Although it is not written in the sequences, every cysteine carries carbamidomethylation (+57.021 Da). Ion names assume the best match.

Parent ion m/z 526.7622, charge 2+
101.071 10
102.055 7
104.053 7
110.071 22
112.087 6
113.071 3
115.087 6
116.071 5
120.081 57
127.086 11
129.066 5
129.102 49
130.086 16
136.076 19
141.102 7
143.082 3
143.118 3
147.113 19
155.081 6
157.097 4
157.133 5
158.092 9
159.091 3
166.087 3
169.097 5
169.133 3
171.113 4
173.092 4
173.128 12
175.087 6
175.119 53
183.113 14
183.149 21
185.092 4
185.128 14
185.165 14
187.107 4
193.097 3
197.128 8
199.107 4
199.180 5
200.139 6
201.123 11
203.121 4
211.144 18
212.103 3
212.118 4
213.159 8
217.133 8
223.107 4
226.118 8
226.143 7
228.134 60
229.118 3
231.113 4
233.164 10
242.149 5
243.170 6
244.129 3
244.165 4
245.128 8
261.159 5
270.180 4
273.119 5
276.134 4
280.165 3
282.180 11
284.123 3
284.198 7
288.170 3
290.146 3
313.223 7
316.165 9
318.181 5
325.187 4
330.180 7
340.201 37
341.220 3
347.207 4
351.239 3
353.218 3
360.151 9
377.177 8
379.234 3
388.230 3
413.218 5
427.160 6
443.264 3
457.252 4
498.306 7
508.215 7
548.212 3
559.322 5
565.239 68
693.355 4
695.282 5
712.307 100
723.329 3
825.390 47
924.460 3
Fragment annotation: 101.071 = a2; 104.053 = immonium M; 112.087 = immonium R-17; 120.081 = immonium F; 129.066 = b2; 129.102 = GV-28 internal; 157.097 = GV internal; 158.092 = y1-17; 175.119 = y1; 185.165 = VL-28 internal; 200.139 = a3; 213.159 = VL internal; 228.134 = b3; 233.164 = LF-28 internal; 261.159 = LF internal; 270.180 = GVL internal; 273.119 = y2-17; 290.146 = y2; 313.223 = a4; 318.181 = LFG internal; 341.220 = b4; 360.151 = y3-17; 377.177 = y3; 508.215 = y4; 548.212 = y5-17; 565.239 = y5; 695.282 = y6-17; 712.307 = y6; 825.390 = y7; 924.460 = y8
Proposed sequence: AGVLFGMSDR
ID confidence: very strong, 99%
PTMs: none; Formula: C45H73N13O14S; Precursor error: -2.1 ppm; Bond coverage: 8 of 9; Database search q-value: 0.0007; Source protein: Dopamine beta-hydroxylase (DBH, P09172); Protein positions: 83-92; Protein's organism: Homo sapiens

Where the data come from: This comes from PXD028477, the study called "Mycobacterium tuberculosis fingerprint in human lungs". Species listed for the study: Homo sapiens and Mycobacterium tuberculosis H37Rv. Experimental condition: material: exhaled breath condensate; extract: total protein, trypsin digest. The protein sample was treated with trypsin for digestion. Spectra from Q Exactive HF-X.